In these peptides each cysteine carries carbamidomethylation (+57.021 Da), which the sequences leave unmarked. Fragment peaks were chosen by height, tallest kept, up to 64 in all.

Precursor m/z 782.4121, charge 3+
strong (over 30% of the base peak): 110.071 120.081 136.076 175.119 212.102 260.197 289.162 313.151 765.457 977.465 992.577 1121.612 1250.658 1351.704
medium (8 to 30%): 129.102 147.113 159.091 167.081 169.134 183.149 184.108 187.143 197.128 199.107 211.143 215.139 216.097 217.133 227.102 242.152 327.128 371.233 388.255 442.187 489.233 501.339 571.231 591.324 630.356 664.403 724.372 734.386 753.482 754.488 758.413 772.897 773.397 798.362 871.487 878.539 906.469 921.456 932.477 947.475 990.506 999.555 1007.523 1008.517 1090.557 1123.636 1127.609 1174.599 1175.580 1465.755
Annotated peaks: imm(H) at 110.071; y1 at 175.119; y2 at 289.162; b9 2+ at 489.233; y5 at 630.356; b7 at 734.386; y6 at 758.413; y7 at 871.487; b16-NH3 2+ at 906.469; b9 at 977.465; y8 at 999.555; b10 at 1090.557; y9 at 1127.609
Putative peptide: PGVHETLNEIQQQLQLLDNR - confident, 99%
Chemical formula: C100H165N31O34
Calculated monoisotopic mass: 2344.2135 Da
Error: +0.4 ppm
Bond coverage: 10 of 19
Taxon: Bos taurus
Precursor neutral mass: 2344.214 Da
Residues the ladder does not order: P1-L7, N8-E9, L16-D18

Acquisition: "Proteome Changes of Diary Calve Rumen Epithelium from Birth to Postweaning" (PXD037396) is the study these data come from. Sample: Bos taurus. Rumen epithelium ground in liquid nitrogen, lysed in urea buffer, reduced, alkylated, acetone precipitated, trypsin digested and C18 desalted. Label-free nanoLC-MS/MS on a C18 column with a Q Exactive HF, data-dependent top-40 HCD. Recorded for this sample: strain: Holstein; material: rumen epithelium. The proteins had been digested by trypsin. Fragmentation was carried out by HCD, with Q Exactive HF as the instrument.